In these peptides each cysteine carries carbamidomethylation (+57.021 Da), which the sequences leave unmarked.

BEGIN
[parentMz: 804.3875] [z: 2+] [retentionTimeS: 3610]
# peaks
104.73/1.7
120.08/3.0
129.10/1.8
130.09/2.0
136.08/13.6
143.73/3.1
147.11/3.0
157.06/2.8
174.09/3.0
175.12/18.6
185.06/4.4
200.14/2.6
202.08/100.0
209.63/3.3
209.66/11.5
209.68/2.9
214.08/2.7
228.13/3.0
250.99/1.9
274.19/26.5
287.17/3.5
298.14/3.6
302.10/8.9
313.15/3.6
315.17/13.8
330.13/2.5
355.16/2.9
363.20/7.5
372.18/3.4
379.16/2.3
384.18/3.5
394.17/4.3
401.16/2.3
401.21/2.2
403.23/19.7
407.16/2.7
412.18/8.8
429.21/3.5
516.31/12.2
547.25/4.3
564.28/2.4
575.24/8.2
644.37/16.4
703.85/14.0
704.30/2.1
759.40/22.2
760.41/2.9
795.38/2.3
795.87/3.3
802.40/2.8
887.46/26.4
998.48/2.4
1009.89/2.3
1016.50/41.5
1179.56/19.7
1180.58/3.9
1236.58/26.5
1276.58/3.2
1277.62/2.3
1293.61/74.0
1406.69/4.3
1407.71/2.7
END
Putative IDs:
* SNLGGYEQDQLEVR [99%]
Molecular formula: C67H106N20O26 | Calculated mass: 1606.7587 Da | Precursor error: +1.1 ppm | Explained intensity: 84% | Observed mass: 1606.760 Da | Order not fixed by the main ion series: S1-N2
Identified fragments:
175.12  y1
274.19  y2
403.23  y3
516.31  y4
644.37  y5
759.40  y6
887.46  y7
1016.50  y8
1179.56  y9
1236.58  y10
1293.61  y11
1406.69  y12
703.85  y12^2
202.08  b2
315.17  b3
372.18  b4
429.21  b5
998.48  y8-H2O
1276.58  y11-NH3
185.06  b2-NH3
298.14  b3-NH3
355.16  b4-NH3
412.18  b5-NH3
575.24  b6-NH3
704.30  b7-NH3
174.09  a2
287.17  a3
401.21  a5
795.38  p-H2O^2
795.87  p-NH3^2
200.14  internal NL-CO
228.13  internal NL
407.16  internal GGYE
136.08  imm. Y

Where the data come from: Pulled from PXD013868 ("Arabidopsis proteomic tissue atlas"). The material is from Arabidopsis thaliana. Conditions of this sample: strain: Columbia-0; genotype: wild type. Digestion was done with trypsin. Spectra were recorded on Q Exactive HF using HCD fragmentation.